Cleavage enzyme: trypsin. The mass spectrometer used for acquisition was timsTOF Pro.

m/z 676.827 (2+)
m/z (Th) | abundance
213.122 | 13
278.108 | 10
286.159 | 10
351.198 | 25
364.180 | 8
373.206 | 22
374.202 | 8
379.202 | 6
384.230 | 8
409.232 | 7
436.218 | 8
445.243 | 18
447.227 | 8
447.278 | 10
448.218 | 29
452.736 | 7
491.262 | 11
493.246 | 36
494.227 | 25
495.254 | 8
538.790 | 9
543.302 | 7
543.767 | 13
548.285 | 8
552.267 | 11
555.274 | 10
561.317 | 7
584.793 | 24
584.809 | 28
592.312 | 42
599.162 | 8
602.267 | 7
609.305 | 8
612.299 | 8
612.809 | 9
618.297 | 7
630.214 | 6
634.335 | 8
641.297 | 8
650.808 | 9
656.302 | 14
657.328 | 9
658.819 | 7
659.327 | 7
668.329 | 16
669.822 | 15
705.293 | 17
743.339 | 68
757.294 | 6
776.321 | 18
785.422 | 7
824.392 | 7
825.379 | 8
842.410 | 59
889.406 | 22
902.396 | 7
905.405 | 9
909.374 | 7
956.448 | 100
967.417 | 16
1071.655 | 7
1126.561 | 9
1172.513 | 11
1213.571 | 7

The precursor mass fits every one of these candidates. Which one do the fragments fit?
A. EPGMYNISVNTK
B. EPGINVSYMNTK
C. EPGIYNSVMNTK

Chosen: B (EPGINVSYMNTK).

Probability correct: 99%
Matched peaks: 379.202 b4-18, 493.246 y4, 494.227 b5-17, 555.274 y10-17(2+), 592.312 b6-18, 612.299 y11(2+), 656.302 y5, 668.329 parent-17(2+), 743.339 y6, 824.392 y7-18, 825.379 y7-17, 842.410 y7, 956.448 y8, 1126.561 y10